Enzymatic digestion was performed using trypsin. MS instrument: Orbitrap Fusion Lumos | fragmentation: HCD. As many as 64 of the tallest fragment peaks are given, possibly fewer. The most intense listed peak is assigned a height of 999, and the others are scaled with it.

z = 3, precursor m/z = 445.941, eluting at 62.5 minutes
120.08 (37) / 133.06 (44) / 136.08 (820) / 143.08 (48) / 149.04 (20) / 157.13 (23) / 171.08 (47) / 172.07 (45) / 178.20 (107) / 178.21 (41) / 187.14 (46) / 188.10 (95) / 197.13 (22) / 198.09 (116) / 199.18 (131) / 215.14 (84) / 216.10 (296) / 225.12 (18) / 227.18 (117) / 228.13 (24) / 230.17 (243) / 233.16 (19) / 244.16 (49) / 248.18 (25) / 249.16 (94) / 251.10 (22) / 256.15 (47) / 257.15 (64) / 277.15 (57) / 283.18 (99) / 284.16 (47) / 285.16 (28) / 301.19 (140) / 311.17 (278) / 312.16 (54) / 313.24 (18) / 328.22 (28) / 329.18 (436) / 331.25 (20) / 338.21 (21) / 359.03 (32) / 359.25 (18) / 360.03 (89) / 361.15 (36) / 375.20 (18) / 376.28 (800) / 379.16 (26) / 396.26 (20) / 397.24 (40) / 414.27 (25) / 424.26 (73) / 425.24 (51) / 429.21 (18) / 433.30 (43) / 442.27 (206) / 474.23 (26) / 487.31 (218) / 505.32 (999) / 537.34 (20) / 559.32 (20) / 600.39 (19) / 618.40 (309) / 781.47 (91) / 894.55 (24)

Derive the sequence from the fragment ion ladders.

The 3+ precursor at m/z 445.941 corresponds to a neutral mass of 1334.801 Da.

From the C-terminus, the y series, with water plus one proton (19.018) as its origin:
y1 376.28: +357.26 = K(+229.16)
y2 505.32: +129.04 = E
y3 618.40: +113.08 = L/I
y4 781.47: +163.07 = Y
y5 894.55: +113.08 = L/I
End of the y ladder to MH+: 441.26 = residues left unassigned

b series, reading in from the N-terminus, initial value a proton (1.007):
b2 216.10: +215.09 = possibly N + T, or Q + S (order not shown)
b3 329.18: +113.08 = L/I
b4 442.27: +113.09 = L/I

Combined: {215.09}LLLYLEK[TMT6plex]. These steps give only the mass of each gap. I and L are not distinguished.

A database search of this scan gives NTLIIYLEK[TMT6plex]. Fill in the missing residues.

NT accounts for the 215.09 gap (calc. 215.091).
Its calculated mass is 1334.801 Da, and the precursor gives 1334.801.

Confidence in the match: secure, 99%
Peaks accounted for: {"136.08": "immonium Y", "187.14": "internal TL-CO", "188.10": "a2", "197.13": "internal TL-H2O", "198.09": "b2-H2O", "199.18": "internal LI-CO", "215.14": "internal TL", "216.10": "b2", "227.18": "internal LI", "230.17": "intact tag", "244.16": "y2-H2O 2+", "249.16": "internal IY-CO", "277.15": "internal IY", "301.19": "a3", "311.17": "b3-H2O", "312.16": "b3-NH3", "328.22": "internal TLI", "329.18": "b3", "359.25": "y1-NH3", "376.28": "y1", "414.27": "a4", "424.26": "b4-H2O", "425.24": "b4-NH3", "442.27": "b4", "487.31": "y2-H2O", "505.32": "y2", "537.34": "b5-H2O", "600.39": "y3-H2O", "618.40": "y3", "781.47": "y4", "894.55": "y5"}